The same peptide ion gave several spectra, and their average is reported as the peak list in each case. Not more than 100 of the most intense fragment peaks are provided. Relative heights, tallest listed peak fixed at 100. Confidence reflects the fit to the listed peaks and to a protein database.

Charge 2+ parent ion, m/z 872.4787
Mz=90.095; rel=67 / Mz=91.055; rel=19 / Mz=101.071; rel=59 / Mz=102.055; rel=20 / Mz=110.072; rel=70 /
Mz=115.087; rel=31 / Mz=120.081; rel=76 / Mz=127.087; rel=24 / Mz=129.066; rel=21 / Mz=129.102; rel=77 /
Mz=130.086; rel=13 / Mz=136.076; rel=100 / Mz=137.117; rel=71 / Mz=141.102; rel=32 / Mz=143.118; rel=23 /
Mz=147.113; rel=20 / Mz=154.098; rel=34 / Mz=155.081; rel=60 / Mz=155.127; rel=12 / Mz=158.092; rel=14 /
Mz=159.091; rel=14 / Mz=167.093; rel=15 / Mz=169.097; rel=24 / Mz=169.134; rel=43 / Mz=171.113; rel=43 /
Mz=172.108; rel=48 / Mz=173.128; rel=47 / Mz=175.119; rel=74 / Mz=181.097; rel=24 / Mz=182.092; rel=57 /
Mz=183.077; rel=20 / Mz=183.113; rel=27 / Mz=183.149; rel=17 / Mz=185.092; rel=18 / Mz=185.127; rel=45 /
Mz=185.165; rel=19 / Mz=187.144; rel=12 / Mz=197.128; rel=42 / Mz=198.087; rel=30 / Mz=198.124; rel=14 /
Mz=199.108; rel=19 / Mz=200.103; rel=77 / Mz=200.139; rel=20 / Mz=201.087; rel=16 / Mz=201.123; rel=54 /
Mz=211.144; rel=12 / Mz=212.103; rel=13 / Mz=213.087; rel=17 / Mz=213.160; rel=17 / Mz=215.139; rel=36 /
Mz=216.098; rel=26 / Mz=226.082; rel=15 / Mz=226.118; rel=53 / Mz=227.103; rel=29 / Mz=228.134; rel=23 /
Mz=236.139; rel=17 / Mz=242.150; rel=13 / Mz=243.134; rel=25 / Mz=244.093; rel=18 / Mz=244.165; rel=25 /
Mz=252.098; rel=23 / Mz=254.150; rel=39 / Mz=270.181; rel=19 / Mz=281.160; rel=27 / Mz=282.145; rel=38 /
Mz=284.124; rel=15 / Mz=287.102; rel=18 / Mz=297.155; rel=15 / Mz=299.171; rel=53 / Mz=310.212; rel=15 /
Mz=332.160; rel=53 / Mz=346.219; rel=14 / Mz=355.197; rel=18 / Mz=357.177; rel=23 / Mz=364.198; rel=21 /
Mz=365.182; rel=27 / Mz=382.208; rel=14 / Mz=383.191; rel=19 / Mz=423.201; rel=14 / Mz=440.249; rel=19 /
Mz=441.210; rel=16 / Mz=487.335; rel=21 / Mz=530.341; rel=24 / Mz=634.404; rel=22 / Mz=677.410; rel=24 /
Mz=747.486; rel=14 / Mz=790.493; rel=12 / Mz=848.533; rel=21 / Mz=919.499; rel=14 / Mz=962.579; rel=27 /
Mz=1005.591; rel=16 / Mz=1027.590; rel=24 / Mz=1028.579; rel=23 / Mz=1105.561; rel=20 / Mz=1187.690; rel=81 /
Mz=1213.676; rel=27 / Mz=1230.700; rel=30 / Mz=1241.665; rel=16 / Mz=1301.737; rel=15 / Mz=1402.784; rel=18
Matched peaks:
  175.119 y1 +R
  487.335 y4 +AIK
  634.404 y5 +F
  747.486 y6 +L
  848.533 y7 +T
  962.579 y8 +N
  1187.690 y10 +PQ
  1301.737 y11 +N
  200.103 b2 +QA
  299.171 b3 +V
  158.092 y1-NH3
  182.092 b2-H2O
  183.077 b2-NH3
  281.160 b3-H2O
  282.145 b3-NH3
  101.071 a1
  172.108 a2
  441.210 int PQNT
  120.081 F immonium
Potential peptides:
1. QAVT[Carbamyl]NPQNTLFAIKR: 99%
Modified residues: carbamylation on T4
Chemical formula: C76H126N24O23
Explained intensity: 26%
Backbone bonds with an ion: 10 of 14
Source protein: Chaperone protein DnaK (dnaK, P0A6Y8)
Stretches of unproven order: Q1-A2, P6-Q7, A12-K14

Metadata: Sample organism: Escherichia coli. Fragmented by HCD.